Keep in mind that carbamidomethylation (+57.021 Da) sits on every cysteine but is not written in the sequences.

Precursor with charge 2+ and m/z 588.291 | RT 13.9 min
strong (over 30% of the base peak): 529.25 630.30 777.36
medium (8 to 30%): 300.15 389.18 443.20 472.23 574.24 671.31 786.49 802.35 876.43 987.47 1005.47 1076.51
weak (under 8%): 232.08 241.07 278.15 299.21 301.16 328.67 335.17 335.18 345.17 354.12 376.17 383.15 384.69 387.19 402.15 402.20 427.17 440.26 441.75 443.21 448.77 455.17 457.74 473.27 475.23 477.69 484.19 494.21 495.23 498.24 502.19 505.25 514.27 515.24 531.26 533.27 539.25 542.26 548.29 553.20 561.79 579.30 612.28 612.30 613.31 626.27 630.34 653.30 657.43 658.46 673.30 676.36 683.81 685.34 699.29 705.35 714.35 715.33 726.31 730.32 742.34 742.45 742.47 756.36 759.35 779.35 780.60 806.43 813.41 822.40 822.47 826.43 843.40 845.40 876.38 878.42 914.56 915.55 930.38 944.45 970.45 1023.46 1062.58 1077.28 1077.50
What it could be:
- VAEVFTGHMGK (99%)
Molecular formula: C52H82N14O15S
Monoisotopic mass: 1174.5805 Da
Neutral mass: 1174.567 Da
Specificity: one end was not made by the enzyme
Order taken from the database: M9-G10
Peak identities:
* 300.15 = b3
* 335.17 = y3
* 383.15 = int. GHMG
* 389.18 = y7++
* 427.17 = int. TGHM
* 443.20 = int. FTGH
* 472.23 = y4
* 515.24 = b10++
* 529.25 = y5
* 612.28 = y6-H2O
* 630.30 = y6
* 759.35 = y7-H2O
* 777.36 = y7
* 876.43 = y8
* 987.47 = y9-H2O
* 1005.47 = y9
* 1076.51 = y10

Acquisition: Recorded for this sample: organism: Macaca fascicularis; material: sperm. The peptides come from proteins digested with trypsin. The spectra were recorded on timsTOF Pro.